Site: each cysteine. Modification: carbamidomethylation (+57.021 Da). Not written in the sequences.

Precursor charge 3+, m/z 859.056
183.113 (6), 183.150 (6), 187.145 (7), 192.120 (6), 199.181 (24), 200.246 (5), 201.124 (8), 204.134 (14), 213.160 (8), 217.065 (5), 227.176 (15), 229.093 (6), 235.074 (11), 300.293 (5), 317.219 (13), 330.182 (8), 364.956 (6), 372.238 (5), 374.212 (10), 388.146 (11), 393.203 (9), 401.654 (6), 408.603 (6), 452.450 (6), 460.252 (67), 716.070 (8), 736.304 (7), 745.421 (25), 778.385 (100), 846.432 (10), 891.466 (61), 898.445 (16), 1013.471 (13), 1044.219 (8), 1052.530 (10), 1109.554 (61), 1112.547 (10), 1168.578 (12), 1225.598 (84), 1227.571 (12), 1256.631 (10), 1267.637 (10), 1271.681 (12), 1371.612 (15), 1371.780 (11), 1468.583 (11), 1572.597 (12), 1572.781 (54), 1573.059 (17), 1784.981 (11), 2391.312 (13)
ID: NNSSSCSLTGGGDIGGGYIGNFPSTR
Probability correct: 60%
Ion assignments: b2 229.09 | y4 460.25 | y7 778.39 | y8 891.47 | y11 1168.58 | y12 1225.60

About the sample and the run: This sample is of Schistosoma mansoni origin. Sample conditions: material: esophageal fragment; time: adult, 45 days after mouse infection. The digesting enzyme was trypsin.